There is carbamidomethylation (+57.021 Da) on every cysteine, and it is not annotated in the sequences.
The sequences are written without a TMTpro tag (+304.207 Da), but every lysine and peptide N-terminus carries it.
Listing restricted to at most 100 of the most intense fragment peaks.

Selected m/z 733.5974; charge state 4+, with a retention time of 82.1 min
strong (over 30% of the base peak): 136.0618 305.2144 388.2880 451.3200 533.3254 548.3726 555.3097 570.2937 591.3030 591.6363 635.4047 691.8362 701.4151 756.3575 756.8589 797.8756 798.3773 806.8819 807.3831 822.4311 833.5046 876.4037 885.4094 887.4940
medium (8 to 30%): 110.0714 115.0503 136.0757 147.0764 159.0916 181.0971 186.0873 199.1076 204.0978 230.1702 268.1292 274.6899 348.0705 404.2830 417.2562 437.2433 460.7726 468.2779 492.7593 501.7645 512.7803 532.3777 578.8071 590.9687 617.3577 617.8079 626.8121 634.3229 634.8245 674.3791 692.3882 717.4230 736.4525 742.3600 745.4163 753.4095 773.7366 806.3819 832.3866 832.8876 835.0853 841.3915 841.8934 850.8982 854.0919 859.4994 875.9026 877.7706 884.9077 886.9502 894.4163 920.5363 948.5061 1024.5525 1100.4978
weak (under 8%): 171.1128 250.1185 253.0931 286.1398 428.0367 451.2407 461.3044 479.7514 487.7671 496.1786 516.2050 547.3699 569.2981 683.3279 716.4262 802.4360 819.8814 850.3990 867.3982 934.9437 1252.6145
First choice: VEPAWHDQDETSSVKS(+79.97)DGAGGA
Estimated confidence: weak
Could also be: VEPAWHDQDETSS(+79.97)VKSDGAGGA - very weak; VEPAWHDQDETS(+79.97)SVKSDGAGGA - very weak; VEPAWHDQDET(+79.97)SSVKSDGAGGA - very weak
The site of the modification is ambiguous.
Observed mass: 2930.360 Da
Matched peaks for the first candidate: 110.0714 immonium H; 147.0764 y2; 159.0916 immonium W; 186.0873 y3-H2O; 204.0978 y3; 305.2144 intact tag; 404.2830 b1; 496.1786 int. HDQD; 512.7803 b6++; 516.2050 y7-H3PO4; 533.3254 b2; 570.2937 b7++; 634.3229 b8++; 634.8245 b8++ isotope; 683.3279 b9-NH3++; 691.8362 b9++; 701.4151 b4; 756.3575 b10++; 756.8589 b10++ isotope; 797.8756 b11-H2O++; 798.3773 b11-H2O++ isotope; 806.8819 b11++; 807.3831 b11++ isotope; 841.3915 b12-H2O++; 841.8934 b12-H2O++ isotope; 850.3990 b12++; 850.8982 b12++ isotope; 859.4994 a5; 884.9077 b13-H2O++; 885.4094 b13-H2O++ isotope; 887.4940 b5; 948.5061 y8-H3PO4; 1024.5525 b6

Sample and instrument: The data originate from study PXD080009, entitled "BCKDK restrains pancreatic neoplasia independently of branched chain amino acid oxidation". The sample comes from Mus musculus. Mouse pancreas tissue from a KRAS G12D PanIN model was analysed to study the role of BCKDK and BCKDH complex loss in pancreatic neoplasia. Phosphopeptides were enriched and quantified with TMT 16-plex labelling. Sample details: material: pancreas tissue; extract: phosphopeptide enrichment (Fe-NTA). Enzyme: trypsin. Fragmentation: HCD; instrument: Orbitrap Fusion Lumos.